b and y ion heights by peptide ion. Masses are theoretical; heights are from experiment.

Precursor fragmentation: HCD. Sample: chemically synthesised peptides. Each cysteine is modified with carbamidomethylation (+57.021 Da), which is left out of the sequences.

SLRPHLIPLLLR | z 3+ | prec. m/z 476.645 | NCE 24
175.119 | 2 y1
296.172 | 16 b5^2
306.216 | 37 y5^2
352.714 | 65 b6^2
362.758 | 5 y6^2
401.287 | 4 y3
409.256 | 40 b7^2
457.782 | 1 b8^2
514.371 | 3 y4
591.336 | 25 b5
611.424 | 100 y5
614.406 | 2 y10^2
704.420 | 25 b6
724.508 | 6 y6
817.504 | 18 b7

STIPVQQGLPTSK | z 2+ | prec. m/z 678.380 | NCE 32
147.113 | 11 y1
189.087 | 27 b2
234.145 | 15 y2
302.171 | 2 b3
335.193 | 6 y3
399.224 | 4 b4
429.738 | 6 y8^2
432.245 | 85 y4
479.272 | 2 y9^2
498.292 | 1 b5
527.798 | 100 y10^2
545.329 | 6 y5
584.340 | 12 y11^2
602.351 | 27 y6
730.409 | 16 y7
811.431 | 1 b8
858.468 | 25 y8
957.536 | 13 y9
1054.589 | 88 y10
1167.673 | 2 y11

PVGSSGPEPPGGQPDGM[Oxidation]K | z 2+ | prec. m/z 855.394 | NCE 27
147.113 | 4 y1
197.128 | 8 b2
254.150 | 9 b3
294.148 | 2 y2
341.182 | 14 b4
351.170 | 15 y3
428.214 | 9 b5
466.197 | 1 y4
485.235 | 8 b6
500.232 | 6 y10^2
563.249 | 35 y5
582.288 | 1 b7
613.280 | 3 y12^2
641.790 | 2 y13^2
685.306 | 3 y14^2
691.308 | 3 y6
711.331 | 69 b8
728.822 | 2 y15^2
748.329 | 6 y7
757.333 | 15 y16^2
805.351 | 6 y8
806.867 | 5 y17^2
808.384 | 7 b9
902.404 | 14 y9
905.436 | 1 b10
962.458 | 3 b11
999.456 | 100 y10
1019.479 | 3 b12
1128.499 | 3 y11
1147.538 | 18 b13
1225.552 | 17 y12
1282.573 | 16 y13
1359.618 | 7 b15
1369.605 | 8 y14
1416.639 | 1 b16
1456.637 | 3 y15
1513.659 | 7 y16
1563.674 | 1 b17

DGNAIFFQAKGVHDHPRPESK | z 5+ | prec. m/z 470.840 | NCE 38
147.113 | 49 y1
173.056 | 24 b2
234.145 | 32 y2
284.156 | 3 y7^3
287.099 | 25 b3
357.201 | 7 y6^2
358.136 | 15 b4
368.184 | 9 y9^3
425.730 | 33 y7^2
460.240 | 25 y4
483.244 | 4 y8^2
551.773 | 27 y9^2
578.301 | 15 y15^3
616.341 | 9 y5
627.324 | 6 y16^3
629.818 | 40 y11^2
693.865 | 15 y12^2
713.394 | 100 y6
729.384 | 39 y13^2
793.413 | 10 y14^2
850.453 | 58 y7
866.948 | 12 y15^2
965.480 | 14 y8
1102.535 | 17 b20^2
1102.539 | 17 y9
1201.607 | 4 y10
1258.629 | 10 y11

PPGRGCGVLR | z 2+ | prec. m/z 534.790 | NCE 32
175.119 | 100 y1
288.203 | 7 y2
391.192 | 14 b8^2
408.235 | 12 b4
437.737 | 19 y8^2
447.734 | 7 b9^2
486.264 | 50 y9^2
661.345 | 21 y6
781.377 | 12 b8
874.468 | 9 y8
894.461 | 49 b9

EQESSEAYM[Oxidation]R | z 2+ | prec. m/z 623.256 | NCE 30
175.119 | 61 y1
258.108 | 38 b2
322.154 | 23 y2
387.151 | 11 b3
485.218 | 56 y3
556.255 | 83 y4
685.297 | 58 y5
772.329 | 85 y6
859.361 | 100 y7
988.404 | 85 y8

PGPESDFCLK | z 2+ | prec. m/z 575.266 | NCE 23
147.113 | 6 y1
155.081 | 12 b2
252.134 | 1 b3
260.197 | 3 y2
381.177 | 10 b4
420.228 | 2 y3
468.209 | 2 b5
498.229 | 100 y8^2
526.740 | 21 y9^2
567.296 | 15 y4
583.236 | 12 b6
682.323 | 5 y5
730.304 | 2 b7
769.355 | 18 y6
890.335 | 4 b8
898.398 | 5 y7
995.450 | 18 y8
1003.419 | 6 b9
1052.472 | 25 y9

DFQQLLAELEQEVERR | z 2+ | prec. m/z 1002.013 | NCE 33
175.119 | 35 y1
263.103 | 13 b2
331.220 | 23 y2
391.161 | 26 b3
460.263 | 1 y3
519.220 | 27 b4
529.783 | 10 y8^2
559.331 | 8 y4
594.304 | 4 y9^2
629.823 | 7 y10^2
632.304 | 22 b5
686.365 | 8 y11^2
688.374 | 3 y5
742.907 | 7 y12^2
745.388 | 8 b6
806.936 | 7 y13^2
816.425 | 16 b7
816.432 | 16 y6
870.966 | 8 y14^2
944.500 | 100 y15^2
945.468 | 8 b8
945.475 | 8 y7
1058.552 | 11 b9
1058.559 | 11 y8
1187.594 | 7 b10
1187.601 | 7 y9
1258.639 | 10 y10
1371.723 | 8 y11
1444.695 | 1 b12
1484.807 | 4 y12
1612.865 | 2 y13
1828.908 | 4 b15

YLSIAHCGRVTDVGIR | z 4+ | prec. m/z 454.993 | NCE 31
175.119 | 22 y1
277.155 | 7 b2
288.203 | 5 y2
345.224 | 3 y3
420.217 | 3 b11^3
423.888 | 30 y11^3
444.293 | 34 y4
447.567 | 38 y12^3
458.272 | 4 y8^2
485.261 | 15 y13^3
486.783 | 10 y9^2
514.272 | 55 y14^3
551.967 | 16 y15^3
566.798 | 45 y10^2
635.328 | 43 y11^2
660.367 | 4 y6
670.846 | 100 y12^2
727.388 | 16 y13^2
759.436 | 2 y7
765.380 | 2 b14^2
770.904 | 11 y14^2

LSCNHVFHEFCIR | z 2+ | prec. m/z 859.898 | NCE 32
175.119 | 24 y1
288.203 | 4 y2
431.205 | 6 y6^2
448.234 | 8 y3
475.197 | 5 b4
595.302 | 24 y4
612.256 | 37 b5
622.803 | 13 y9^2
679.825 | 8 y10^2
711.324 | 23 b6
724.345 | 23 y5
759.840 | 9 y11^2
803.356 | 17 y12^2
858.393 | 5 b7
861.404 | 47 y6
995.452 | 4 b8
1008.472 | 100 y7
1107.540 | 49 y8
1124.494 | 4 b9
1244.599 | 17 y9
1358.642 | 6 y10
1431.593 | 4 b11

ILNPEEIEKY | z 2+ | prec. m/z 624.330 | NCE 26
182.081 | 4 y1
227.175 | 49 b2
310.176 | 7 y2
341.218 | 29 b3
439.219 | 4 y3
454.224 | 15 y7^2
511.245 | 26 y8^2
552.303 | 3 y4
567.787 | 2 y9^2
681.345 | 4 y5
696.356 | 3 b6
809.440 | 2 b7
810.388 | 4 y6
907.441 | 100 y7
938.483 | 4 b8
1021.484 | 93 y8
1066.578 | 1 b9
1134.568 | 15 y9